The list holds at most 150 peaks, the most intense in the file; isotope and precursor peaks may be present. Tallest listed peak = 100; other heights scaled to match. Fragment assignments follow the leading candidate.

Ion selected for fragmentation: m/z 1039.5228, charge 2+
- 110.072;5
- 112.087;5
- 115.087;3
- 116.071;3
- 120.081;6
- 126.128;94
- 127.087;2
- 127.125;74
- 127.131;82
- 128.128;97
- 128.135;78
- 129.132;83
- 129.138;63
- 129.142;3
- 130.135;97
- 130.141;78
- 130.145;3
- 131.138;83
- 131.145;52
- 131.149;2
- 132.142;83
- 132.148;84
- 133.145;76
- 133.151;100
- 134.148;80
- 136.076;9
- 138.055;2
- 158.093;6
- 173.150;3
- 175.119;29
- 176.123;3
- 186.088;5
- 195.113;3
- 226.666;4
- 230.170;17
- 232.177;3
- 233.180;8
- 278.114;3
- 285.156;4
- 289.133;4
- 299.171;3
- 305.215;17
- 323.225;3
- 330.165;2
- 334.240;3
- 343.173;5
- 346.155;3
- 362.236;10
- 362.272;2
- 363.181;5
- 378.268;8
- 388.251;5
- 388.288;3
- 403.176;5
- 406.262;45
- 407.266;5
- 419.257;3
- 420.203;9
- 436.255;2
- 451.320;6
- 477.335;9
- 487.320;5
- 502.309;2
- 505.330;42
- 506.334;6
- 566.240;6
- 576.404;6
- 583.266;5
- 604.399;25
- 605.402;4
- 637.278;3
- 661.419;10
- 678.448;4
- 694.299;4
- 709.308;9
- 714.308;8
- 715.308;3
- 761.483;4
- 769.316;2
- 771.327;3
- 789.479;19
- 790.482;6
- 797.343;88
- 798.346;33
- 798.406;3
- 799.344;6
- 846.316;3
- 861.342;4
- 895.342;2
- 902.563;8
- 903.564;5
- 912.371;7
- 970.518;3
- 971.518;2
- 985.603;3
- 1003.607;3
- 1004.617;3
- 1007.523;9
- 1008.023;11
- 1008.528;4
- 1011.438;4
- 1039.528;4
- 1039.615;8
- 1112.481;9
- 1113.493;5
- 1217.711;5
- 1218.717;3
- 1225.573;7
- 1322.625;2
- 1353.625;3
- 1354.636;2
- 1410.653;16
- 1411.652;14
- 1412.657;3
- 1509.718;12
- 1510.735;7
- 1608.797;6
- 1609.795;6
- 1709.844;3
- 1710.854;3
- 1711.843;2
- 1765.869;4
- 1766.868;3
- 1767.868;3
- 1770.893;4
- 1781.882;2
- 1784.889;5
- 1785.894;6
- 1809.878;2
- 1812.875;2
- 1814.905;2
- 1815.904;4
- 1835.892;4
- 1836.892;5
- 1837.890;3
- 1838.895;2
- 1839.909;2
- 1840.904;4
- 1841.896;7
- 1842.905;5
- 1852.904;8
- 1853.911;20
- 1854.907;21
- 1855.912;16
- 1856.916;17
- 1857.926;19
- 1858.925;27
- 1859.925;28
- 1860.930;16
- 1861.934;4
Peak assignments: {"112.087": "imm. R-NH3", "126.128": "reporter", "127.125": "reporter", "127.131": "reporter", "128.128": "reporter", "128.135": "reporter", "129.132": "reporter", "129.138": "reporter", "129.142": "reporter", "130.135": "reporter", "130.141": "reporter", "130.145": "reporter", "131.138": "reporter", "131.145": "reporter", "131.149": "reporter", "132.142": "reporter", "132.148": "reporter", "133.145": "reporter", "133.151": "reporter", "134.148": "reporter", "136.076": "imm. Y", "158.093": "y1-NH3", "175.119": "y1", "176.123": "y1 isotope", "278.114": "internal YGG", "285.156": "internal VGQ", "289.133": "y2-NH3", "299.171": "internal GQI", "305.215": "tag ion", "346.155": "y3-NH3", "363.181": "y3", "378.268": "a1", "403.176": "y4-NH3", "406.262": "b1", "407.266": "b1 isotope", "420.203": "y4", "477.335": "a2", "487.320": "b2-H2O", "505.330": "b2", "506.334": "b2 isotope", "566.240": "y5-NH3", "576.404": "a3", "583.266": "y5", "604.399": "b3", "605.402": "b3 isotope", "661.419": "b4", "714.308": "y6", "715.308": "y6 isotope", "761.483": "a5", "789.479": "b5", "790.482": "b5 isotope", "797.343": "y7-CH4SO", "798.346": "y7-CH4SO isotope", "799.344": "y7-CH4SO 2nd isotope", "861.342": "y7", "902.563": "b6", "903.564": "b6 isotope", "912.371": "y8-CH4SO", "985.603": "b7-H2O", "1003.607": "b7", "1004.617": "b7 isotope", "1007.523": "p-CH4SO++", "1008.023": "p-CH4SO++ isotope", "1008.528": "p-CH4SO++ 2nd isotope", "1011.438": "y9-CH4SO", "1039.528": "p++", "1112.481": "y10-CH4SO", "1113.493": "y10-CH4SO isotope", "1217.711": "b9", "1218.717": "b9 isotope", "1225.573": "y11-CH4SO", "1353.625": "y12-CH4SO", "1354.636": "y12-CH4SO isotope", "1410.653": "y13-CH4SO", "1411.652": "y13-CH4SO isotope", "1412.657": "y13-CH4SO 2nd isotope", "1509.718": "y14-CH4SO", "1608.797": "y15-CH4SO", "1609.795": "y15-CH4SO isotope"}
Candidate sequences:
* [+304.2071]-TVVGQITVDM[+15.9949]MYGGMR 95%
Molecular formula: C82[13C]7H149N21[15N]2O27S3
Theoretical neutral mass: 2077.0331 Da
Precursor mass error: -1.0 ppm
Bond coverage: 13 of 15
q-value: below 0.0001
Protein match: Citrate synthase, mitochondrial (CS, O75390)
Protein's organism: Homo sapiens
Precursor neutral mass: 2077.031 Da

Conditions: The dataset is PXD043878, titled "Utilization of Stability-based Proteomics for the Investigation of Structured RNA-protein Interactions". Sampled organism(s): Homo sapiens. Sample details: strain: LNCaP; material: nuclear lysate. Proteins were digested with trypsin. These are HCD spectra acquired on Orbitrap Exploris 480.